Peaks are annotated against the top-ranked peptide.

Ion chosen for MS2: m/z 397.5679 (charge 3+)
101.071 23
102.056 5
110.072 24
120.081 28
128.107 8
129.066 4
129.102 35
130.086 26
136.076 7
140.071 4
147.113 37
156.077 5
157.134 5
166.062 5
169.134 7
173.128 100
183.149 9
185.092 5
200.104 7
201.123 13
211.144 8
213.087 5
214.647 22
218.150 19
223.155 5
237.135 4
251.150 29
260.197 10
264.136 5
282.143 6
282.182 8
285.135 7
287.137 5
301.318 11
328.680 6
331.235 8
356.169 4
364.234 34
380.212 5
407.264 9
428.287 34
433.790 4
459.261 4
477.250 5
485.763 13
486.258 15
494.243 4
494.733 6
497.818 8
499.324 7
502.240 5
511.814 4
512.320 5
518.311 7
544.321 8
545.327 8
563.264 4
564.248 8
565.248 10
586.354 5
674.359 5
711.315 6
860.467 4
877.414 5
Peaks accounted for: 147.11 [y1]; 218.15 [y2]; 331.24 [y3]; 428.29 [y4]; 214.65 [y4²⁺]; 499.32 [y5]; 586.35 [y6]; 251.15 [b2]; 364.23 [b3]; 518.31 [b5]; 860.47 [b9]; 129.10 [y1-H2O]; 130.09 [y1-NH3]; 201.12 [y2-NH3]; 674.36 [b7-H2O]; 223.16 [a2]; 282.18 [internal-APL]; 110.07 [imm(H)]
Putative peptide: IHLPGSSAPLAK, 0.99
PTMs: none | Monoisotopic mass: 1189.6819 Da | Bonds covered: 9 of 11 | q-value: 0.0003 | Protein: FK506-binding protein-like (Fkbpl, O35450) | Precursor neutral mass: 1189.682 Da | Residues the ladder does not order: I1-H2, P4-G5

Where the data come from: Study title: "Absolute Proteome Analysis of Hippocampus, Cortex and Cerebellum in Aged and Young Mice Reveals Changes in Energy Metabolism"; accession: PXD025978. Taxon: Mus musculus. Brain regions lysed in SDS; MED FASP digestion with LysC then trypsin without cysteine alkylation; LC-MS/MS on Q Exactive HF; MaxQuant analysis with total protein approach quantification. Proteolysis was carried out with trypsin. Run on Q Exactive HF, fragmented with HCD.